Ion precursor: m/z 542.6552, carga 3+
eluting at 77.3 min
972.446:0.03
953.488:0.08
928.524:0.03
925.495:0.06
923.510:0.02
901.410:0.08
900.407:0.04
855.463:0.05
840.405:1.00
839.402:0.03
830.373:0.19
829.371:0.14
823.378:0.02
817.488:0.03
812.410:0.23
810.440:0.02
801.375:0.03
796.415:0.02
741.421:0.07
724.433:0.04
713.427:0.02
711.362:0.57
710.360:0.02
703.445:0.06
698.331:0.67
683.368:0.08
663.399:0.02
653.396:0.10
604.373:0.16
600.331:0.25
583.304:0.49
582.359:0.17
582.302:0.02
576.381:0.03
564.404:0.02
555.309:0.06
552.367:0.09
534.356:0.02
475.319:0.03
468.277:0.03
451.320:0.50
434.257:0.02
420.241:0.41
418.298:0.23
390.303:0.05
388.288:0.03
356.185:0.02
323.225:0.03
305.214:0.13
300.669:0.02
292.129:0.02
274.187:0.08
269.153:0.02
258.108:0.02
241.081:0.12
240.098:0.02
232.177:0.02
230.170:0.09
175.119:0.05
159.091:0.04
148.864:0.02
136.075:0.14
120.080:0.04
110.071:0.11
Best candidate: [TMTpro]-IWVNEQTK[TMTpro]
Probability correct: 99%
Other possibilities: none close
Modified residues: a TMTpro tag on the N-terminus and a TMTpro tag on K8 | Calculated mass: 1624.9434 Da | Error: +0.2 ppm | Explained intensity: 19% | Cleavages seen: 6 of 7 | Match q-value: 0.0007 | From protein: Dipeptidyl peptidase 9 (Dpp9, Q8BVG4)
Peaks accounted for:
ion	m/z
Imm-W	159.091
whole tag	305.214
a_1+	390.303
b_1+	418.298
y_1+	451.320
y_2-H2O+	534.356
y_2+	552.367
a_2+	576.381
b_2+	604.373
y_3-NH3+	663.399
b_3+	703.445
b_4+	817.488
y_5+	923.510
b_5-H2O+	928.524
Likely co-fragmented peptide: [TMTpro]-YDDMAAAMK[TMTpro] [z=3] - y_2+ 582.359, b_2+ 583.304, y_3+ 653.396, b_3+ 698.331, y_4+ 724.433, b_4+ 829.371, b_5+ 900.407

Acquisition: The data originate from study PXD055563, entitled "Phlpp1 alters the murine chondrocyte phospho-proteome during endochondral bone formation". Species sampled: Mus musculus. Protease: trypsin. The instrument in this experiment was Orbitrap Fusion Lumos.